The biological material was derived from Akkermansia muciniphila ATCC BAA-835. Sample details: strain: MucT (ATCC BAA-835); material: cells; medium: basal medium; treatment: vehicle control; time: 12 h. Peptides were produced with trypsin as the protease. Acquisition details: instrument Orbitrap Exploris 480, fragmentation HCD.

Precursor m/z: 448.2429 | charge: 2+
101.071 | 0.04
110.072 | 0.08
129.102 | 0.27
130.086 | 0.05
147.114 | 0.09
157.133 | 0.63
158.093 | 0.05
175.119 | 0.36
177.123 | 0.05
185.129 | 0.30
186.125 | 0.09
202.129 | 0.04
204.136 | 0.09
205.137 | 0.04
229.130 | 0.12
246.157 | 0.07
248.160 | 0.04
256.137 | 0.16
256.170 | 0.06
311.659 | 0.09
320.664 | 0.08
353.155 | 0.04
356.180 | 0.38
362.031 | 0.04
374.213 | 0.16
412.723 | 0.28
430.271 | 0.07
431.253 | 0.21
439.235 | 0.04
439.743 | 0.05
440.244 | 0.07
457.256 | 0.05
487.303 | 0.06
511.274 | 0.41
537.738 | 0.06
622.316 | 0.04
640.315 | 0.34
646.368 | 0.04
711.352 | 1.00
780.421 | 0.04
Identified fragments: 175.119 y1+, 246.157 y2+, 374.213 y3+, 511.274 y4+, 256.137 y4++, 640.315 y5+, 320.664 y5++, 711.352 y6+, 356.180 y6++, 412.723 y7++, 185.129 b2+, 158.093 y1-NH3+, 229.130 y2-NH3+, 311.659 y5-H2O++, 157.133 a2+, 439.235 p-H2O++, 101.071 Q immonium, 110.072 H immonium
Possible peptides:
#1 ALAEHQAR [99%]
Mods: none | Mass error: +4.6 ppm | Share of listed intensity explained: 74% | Bond coverage: 7 of 7 | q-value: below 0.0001 | Neutral mass: 894.471 Da | Residues the ladder does not order: none